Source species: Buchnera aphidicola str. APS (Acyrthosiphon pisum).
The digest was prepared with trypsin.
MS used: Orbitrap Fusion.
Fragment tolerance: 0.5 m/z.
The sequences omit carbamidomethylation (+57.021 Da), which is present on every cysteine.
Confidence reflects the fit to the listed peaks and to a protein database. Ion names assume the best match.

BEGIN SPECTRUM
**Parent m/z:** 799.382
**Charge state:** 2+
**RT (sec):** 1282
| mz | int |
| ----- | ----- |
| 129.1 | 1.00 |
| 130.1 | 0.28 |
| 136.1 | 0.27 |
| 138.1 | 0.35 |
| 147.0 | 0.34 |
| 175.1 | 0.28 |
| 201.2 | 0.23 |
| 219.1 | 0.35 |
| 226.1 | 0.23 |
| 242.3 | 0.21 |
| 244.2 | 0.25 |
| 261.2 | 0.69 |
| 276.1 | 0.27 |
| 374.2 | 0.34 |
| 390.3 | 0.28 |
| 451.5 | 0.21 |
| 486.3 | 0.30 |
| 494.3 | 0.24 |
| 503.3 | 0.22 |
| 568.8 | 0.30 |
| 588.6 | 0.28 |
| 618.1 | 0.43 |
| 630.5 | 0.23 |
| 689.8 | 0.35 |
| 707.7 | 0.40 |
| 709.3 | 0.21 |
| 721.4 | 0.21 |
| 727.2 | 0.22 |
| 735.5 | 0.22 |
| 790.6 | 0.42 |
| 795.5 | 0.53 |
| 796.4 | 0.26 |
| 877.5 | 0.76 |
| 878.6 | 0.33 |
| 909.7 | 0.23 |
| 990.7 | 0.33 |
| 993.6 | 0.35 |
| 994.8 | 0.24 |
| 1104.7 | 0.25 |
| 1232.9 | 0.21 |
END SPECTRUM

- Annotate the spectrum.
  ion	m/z
y1-H2O	129.1
y1	147.0
b2-H2O	201.2
b2	219.1
y2-NH3	244.2
y2	261.2
y3	374.2
b4	494.3
b6	721.4
y8	877.5
y8 M+1	878.6
y9	990.7
y10	1104.7
y11	1232.9

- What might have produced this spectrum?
  AM(ox)M(ox)QNLSTESVINK
Estimated confidence: very strong, 99%